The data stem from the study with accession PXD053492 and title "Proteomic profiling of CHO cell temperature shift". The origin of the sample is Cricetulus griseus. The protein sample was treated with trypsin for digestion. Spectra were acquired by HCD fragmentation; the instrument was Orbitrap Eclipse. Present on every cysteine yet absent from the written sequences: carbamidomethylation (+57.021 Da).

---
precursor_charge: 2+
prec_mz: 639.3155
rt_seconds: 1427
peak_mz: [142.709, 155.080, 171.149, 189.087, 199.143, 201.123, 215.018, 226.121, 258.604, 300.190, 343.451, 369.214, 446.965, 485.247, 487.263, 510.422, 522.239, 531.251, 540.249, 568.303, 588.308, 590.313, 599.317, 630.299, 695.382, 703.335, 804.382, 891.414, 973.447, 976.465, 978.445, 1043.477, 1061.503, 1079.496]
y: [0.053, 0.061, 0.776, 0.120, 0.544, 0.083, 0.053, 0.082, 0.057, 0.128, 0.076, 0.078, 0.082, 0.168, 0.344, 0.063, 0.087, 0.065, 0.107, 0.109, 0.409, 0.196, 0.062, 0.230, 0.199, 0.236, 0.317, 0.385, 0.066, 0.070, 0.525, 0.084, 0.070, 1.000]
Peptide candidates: {"VVTSSTDTPQSR": "firm, 99%"}
Mods: none | Monoisotopic mass: 1276.6259 Da | Intensity explained: 72% | Bonds covered: 7 of 11 | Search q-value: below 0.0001 | Order not shown by the fragments: P9-R12
Marked peaks: y4 487.263; y5 588.308; y6 703.335; y7 804.382; y8 891.414; y9 978.445; y10 1079.496; y10^2+ 540.249; b2 199.143; b3 300.190; b4-H2O 369.214; a2 171.149; int TS 189.087; int VT 201.123